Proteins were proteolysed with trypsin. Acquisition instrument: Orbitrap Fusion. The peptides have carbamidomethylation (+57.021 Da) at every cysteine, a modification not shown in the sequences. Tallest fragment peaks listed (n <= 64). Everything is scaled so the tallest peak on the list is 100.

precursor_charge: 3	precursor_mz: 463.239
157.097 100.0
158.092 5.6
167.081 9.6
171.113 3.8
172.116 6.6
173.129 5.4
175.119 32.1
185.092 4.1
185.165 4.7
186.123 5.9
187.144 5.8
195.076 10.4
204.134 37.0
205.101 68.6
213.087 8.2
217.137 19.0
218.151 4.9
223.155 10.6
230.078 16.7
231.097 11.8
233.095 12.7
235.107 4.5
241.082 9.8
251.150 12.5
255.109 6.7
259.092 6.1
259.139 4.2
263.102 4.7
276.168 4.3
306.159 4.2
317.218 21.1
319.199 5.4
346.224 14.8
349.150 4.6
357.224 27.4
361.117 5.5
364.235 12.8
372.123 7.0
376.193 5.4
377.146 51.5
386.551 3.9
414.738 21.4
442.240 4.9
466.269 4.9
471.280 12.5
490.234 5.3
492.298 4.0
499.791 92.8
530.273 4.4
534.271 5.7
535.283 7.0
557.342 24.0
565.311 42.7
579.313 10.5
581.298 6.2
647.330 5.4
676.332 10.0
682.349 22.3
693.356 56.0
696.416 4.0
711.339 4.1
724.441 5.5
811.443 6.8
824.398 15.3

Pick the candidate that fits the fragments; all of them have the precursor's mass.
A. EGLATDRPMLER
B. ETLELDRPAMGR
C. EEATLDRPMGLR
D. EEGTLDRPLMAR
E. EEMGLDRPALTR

Best fit: E

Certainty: confident, 99%
What each peak is: y1-17 = 158.092; y1 = 175.119; y3-18(2+) = 186.123; a2 = 231.097; b2-18 = 241.082; b2 = 259.092; y2-17 = 259.139; y2 = 276.168; y6(2+) = 357.224; b3-18 = 372.123; y7(2+) = 414.738; int GLDR = 442.240; y8(2+) = 471.280; y9(2+) = 499.791; y5 = 557.342; y10(2+) = 565.311; y6-17 = 696.416; y7-17 = 811.443